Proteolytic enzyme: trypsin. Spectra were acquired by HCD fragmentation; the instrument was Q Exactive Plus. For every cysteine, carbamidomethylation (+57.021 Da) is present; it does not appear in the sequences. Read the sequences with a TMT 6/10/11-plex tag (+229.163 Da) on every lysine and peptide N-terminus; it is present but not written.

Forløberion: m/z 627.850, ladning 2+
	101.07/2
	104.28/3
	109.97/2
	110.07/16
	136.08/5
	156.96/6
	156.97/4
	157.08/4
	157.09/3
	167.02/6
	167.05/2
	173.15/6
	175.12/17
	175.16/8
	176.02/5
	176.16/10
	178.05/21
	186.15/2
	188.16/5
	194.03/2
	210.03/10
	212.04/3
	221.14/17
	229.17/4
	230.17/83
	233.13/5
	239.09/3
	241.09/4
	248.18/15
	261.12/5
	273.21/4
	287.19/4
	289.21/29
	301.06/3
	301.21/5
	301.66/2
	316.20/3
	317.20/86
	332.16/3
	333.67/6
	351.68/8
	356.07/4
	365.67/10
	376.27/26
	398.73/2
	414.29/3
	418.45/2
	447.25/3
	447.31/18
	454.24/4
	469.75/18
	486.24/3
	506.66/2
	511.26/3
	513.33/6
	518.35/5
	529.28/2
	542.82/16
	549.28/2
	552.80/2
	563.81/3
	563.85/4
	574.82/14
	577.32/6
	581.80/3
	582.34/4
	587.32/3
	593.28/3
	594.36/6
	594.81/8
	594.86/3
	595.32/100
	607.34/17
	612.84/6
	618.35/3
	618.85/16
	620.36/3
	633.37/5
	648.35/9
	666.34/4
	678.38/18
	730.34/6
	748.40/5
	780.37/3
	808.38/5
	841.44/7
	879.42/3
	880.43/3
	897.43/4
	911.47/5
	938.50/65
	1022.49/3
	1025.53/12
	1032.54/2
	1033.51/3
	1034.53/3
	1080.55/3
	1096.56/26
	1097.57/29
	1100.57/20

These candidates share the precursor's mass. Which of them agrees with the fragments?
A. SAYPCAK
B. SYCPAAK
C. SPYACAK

C. Matches (b and y ions) = 9 for A, 8 for B and 12 for C.

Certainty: 99%
Interpreted peaks:
mz,ion
136.08,immonium Y
230.17,cleaved tag
289.21,a1+
317.20,b1+
332.16,int(PYA)
376.27,y1+
447.31,y2+
469.75,y6++
577.32,b3+
607.34,y3+
618.85,precursor-H2O++
620.36,a4+
648.35,b4+
678.38,y4+
808.38,b5+
841.44,y5+
879.42,b6+
938.50,y6+